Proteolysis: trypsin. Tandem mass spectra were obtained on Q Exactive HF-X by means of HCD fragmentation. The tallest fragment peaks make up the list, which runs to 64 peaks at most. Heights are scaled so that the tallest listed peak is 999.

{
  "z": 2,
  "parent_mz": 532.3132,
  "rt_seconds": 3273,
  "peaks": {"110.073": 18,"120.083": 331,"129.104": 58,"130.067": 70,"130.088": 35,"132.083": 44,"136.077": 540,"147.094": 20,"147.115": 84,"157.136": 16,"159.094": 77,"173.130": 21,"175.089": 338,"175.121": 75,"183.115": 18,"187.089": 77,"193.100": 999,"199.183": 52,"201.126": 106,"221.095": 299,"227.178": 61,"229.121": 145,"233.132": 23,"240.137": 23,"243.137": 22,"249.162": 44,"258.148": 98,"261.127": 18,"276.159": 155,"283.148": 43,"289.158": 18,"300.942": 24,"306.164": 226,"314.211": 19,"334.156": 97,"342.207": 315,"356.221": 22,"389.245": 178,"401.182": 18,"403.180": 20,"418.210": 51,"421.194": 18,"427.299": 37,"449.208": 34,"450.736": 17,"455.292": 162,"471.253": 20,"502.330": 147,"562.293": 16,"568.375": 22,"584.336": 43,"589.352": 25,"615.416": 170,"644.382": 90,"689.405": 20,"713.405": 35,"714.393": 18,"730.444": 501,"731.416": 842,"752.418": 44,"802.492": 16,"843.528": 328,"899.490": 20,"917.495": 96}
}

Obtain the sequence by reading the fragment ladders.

Precursor neutral mass is 1062.612 Da (m/z 532.3132, charge state 2+).

Reading from the C-terminal end, the y series starts at water plus a proton (19.018):
y1 147.115: +128.097 = K
y2 276.159: +129.044 = E
y3 389.245: +113.086 = L/I
y4 502.330: +113.085 = L/I
y5 615.416: +113.086 = L/I
y6 730.444: +115.028 = D
y7 843.528: +113.084 = L/I
From the final y ion to the whole peptide (MH+): 220.09 = possibly G + Y

b series (read from the N-terminus; start 1.007, a proton):
b2 221.095: +220.088 = possibly G + Y
b4 449.208: +228.113 = possibly D + L/I, or E + V, or M + P
b5 562.293: +113.085 = L/I

That gives <gap 220.088>LDLLLEK; these steps do not settle the rest. L stands for leucine or isoleucine, which have the same mass.

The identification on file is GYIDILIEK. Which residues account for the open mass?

GY accounts for the 220.088 gap (calc. 220.085).
The whole peptide comes to 1062.596 Da, against 1062.612 measured.

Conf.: confident
Assigned peaks: 129.104 -> y1-H2O; 130.088 -> y1-NH3; 136.077 -> immonium Y; 147.115 -> y1; 193.100 -> a2; 199.183 -> internal IL-CO; 201.126 -> internal ID-CO; 221.095 -> b2; 227.178 -> internal IL; 229.121 -> internal ID; 243.137 -> internal IE; 258.148 -> y2-H2O; 276.159 -> y2; 342.207 -> internal IDI; 356.221 -> internal LIE; 389.245 -> y3; 449.208 -> b4; 455.292 -> internal IDIL; 502.330 -> y4; 562.293 -> b5; 615.416 -> y5; 730.444 -> y6; 843.528 -> y7
Probably mixed in: FWSLLNER (2+, m/z 532.79): 175.121 -> y1; 418.210 -> y3; 421.194 -> b3; 644.382 -> y5; 731.416 -> y6; 917.495 -> y7